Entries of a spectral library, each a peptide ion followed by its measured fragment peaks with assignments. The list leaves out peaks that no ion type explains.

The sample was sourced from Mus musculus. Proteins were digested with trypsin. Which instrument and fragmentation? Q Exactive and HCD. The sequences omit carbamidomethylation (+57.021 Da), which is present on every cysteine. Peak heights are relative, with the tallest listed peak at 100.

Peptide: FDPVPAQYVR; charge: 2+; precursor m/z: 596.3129
84.045 ; intensité 3 imm Q-NH3
120.081 ; intensité 18 imm F
136.075 ; intensité 9 imm Y
169.133 ; intensité 46 internal PV-CO
175.119 ; intensité 10 y1
197.128 ; intensité 18 internal PV
235.107 ; intensité 8 a2
263.101 ; intensité 8 b2
312.155 ; intensité 5 internal DPV
360.154 ; intensité 11 b3
367.202 ; intensité 25 y6++
636.344 ; intensité 7 y5
733.398 ; intensité 100 y6
832.462 ; intensité 3 y7
929.522 ; intensité 17 y8
ID confidence: 0.99

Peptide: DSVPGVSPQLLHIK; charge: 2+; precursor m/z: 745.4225
110.071 ; intensité 7 imm H
129.102 ; intensité 8 y1-H2O
147.113 ; intensité 7 y1
155.081 ; intensité 38 internal PG
203.066 ; intensité 10 b2
254.150 ; intensité 29 internal VPG
284.123 ; intensité 25 b3-H2O
341.180 ; intensité 19 internal SVPG
397.254 ; intensité 16 y3
585.845 ; intensité 6 y11-H2O++
586.349 ; intensité 7 y11-NH3++
594.857 ; intensité 100 y11++
848.530 ; intensité 45 y7
935.574 ; intensité 41 y8
1091.651 ; intensité 23 y10
1188.713 ; intensité 57 y11
ID confidence: 0.99

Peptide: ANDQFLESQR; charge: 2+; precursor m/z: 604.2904
84.045 ; intensité 8 imm E-H2O
86.097 ; intensité 55 imm L/I
101.071 ; intensité 9 imm Q
169.061 ; intensité 27 b2-NH3
175.119 ; intensité 31 y1
186.087 ; intensité 59 b2
244.093 ; intensité 32 internal DQ
284.087 ; intensité 8 b3-NH3
301.115 ; intensité 36 b3
390.207 ; intensité 55 y3
412.146 ; intensité 15 b4-NH3
445.231 ; intensité 8 y7-H2O++
519.251 ; intensité 70 y4
558.234 ; intensité 19 b5-H2O
576.243 ; intensité 8 b5
632.335 ; intensité 100 y5
779.403 ; intensité 96 y6
890.432 ; intensité 18 y7-NH3
907.468 ; intensité 27 y7
1022.478 ; intensité 27 y8
ID confidence: 0.99

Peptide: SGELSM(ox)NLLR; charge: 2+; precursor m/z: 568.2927
84.045 ; intensité 15 imm E-H2O
86.097 ; intensité 100 imm L/I
102.055 ; intensité 55 imm E
117.066 ; intensité 18 a2
145.060 ; intensité 61 b2
175.118 ; intensité 47 y1
187.070 ; intensité 23 internal GE
215.139 ; intensité 10 internal EL-CO
243.134 ; intensité 11 internal EL
246.107 ; intensité 10 a3
274.103 ; intensité 94 b3
288.203 ; intensité 23 y2
401.287 ; intensité 9 y3
515.330 ; intensité 26 y4
598.362 ; intensité 13 y5-CH4SO
662.365 ; intensité 21 y5
685.396 ; intensité 77 y6-CH4SO
749.395 ; intensité 84 y6
798.479 ; intensité 33 y7-CH4SO
862.478 ; intensité 33 y7
ID confidence: 0.99

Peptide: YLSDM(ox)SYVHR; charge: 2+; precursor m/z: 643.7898
110.071 ; intensité 6 imm H
136.075 ; intensité 92 imm Y
175.119 ; intensité 45 y1
249.159 ; intensité 100 a2
277.153 ; intensité 28 b2
312.178 ; intensité 21 y2
411.248 ; intensité 15 y3
505.722 ; intensité 18 y8++
562.265 ; intensité 6 y9++
574.305 ; intensité 6 y4
661.342 ; intensité 16 y5
744.381 ; intensité 11 y6-CH4SO
808.376 ; intensité 13 y6
859.399 ; intensité 11 y7-CH4SO
946.431 ; intensité 50 y8-CH4SO
1010.430 ; intensité 44 y8
ID confidence: 0.90

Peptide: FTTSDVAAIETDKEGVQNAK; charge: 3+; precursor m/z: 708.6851
147.113 ; intensité 20 y1
221.128 ; intensité 100 a2
231.113 ; intensité 38 b2-H2O
249.123 ; intensité 42 b2
286.104 ; intensité 17 internal TSD-H2O
304.113 ; intensité 22 internal TSD
332.160 ; intensité 19 b3-H2O
616.342 ; intensité 38 y6
666.339 ; intensité 20 y12++
701.860 ; intensité 27 y13++
737.378 ; intensité 63 y14++
745.383 ; intensité 30 y7
786.909 ; intensité 29 y15++
844.424 ; intensité 25 y16++
873.475 ; intensité 18 y8
887.941 ; intensité 36 y17++
938.464 ; intensité 63 y18++
989.489 ; intensité 22 b19++
1089.544 ; intensité 33 y10
1218.592 ; intensité 47 y11
1331.691 ; intensité 28 y12
1402.697 ; intensité 21 y13
1473.735 ; intensité 18 y14
ID confidence: 0.99